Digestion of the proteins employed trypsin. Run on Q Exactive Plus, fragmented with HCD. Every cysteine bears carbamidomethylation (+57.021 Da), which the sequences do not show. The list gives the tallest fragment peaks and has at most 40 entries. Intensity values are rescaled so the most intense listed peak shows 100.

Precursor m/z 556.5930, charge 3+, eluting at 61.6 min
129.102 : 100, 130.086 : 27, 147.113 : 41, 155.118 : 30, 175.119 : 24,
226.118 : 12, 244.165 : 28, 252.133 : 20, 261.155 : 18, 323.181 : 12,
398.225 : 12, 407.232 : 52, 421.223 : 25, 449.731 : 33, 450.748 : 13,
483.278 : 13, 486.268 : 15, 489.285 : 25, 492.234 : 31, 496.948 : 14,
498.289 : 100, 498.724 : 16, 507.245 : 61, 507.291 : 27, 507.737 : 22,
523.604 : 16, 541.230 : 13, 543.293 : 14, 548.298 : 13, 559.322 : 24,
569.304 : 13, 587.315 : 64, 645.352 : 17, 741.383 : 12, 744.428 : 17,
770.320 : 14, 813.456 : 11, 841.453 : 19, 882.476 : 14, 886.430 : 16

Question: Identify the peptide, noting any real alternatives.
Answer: LRESTPGDS(ph)PSTVNK, probability 0.99

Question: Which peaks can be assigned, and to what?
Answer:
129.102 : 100 y1-H2O+, 130.086 : 27 y1-NH3+, 147.113 : 41 y1+, 155.118 : 30 unknown, 175.119 : 24 unknown,
226.118 : 12 unknown, 244.165 : 28 unknown, 252.133 : 20 unknown, 261.155 : 18 y2+, 323.181 : 12 y6++,
398.225 : 12 unknown, 407.232 : 52 unknown, 421.223 : 25 unknown, 449.731 : 33 unknown, 450.748 : 13 unknown,
483.278 : 13 unknown, 486.268 : 15 b4+, 489.285 : 25 unknown, 492.234 : 31 y10-H3PO4++, 496.948 : 14 unknown,
498.289 : 100 unknown, 498.724 : 16 unknown, 507.245 : 61 unknown, 507.291 : 27 unknown, 507.737 : 22 unknown,
523.604 : 16 unknown, 541.230 : 13 y10++, 543.293 : 14 unknown, 548.298 : 13 y5+, 559.322 : 24 unknown,
569.304 : 13 b5-H2O+, 587.315 : 64 b5+, 645.352 : 17 y6+, 741.383 : 12 b7+, 744.428 : 17 unknown,
770.320 : 14 unknown, 813.456 : 11 unknown, 841.453 : 19 unknown, 882.476 : 14 unknown, 886.430 : 16 y9-H3PO4+

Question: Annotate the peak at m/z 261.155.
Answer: At m/z 261.155: y2+, corresponding to the last 2 residues (NK), charge 1+.

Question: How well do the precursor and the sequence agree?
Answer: Computed m/z 556.5927, giving +0.5 ppm error.

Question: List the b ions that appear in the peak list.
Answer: b4, b5 and b7.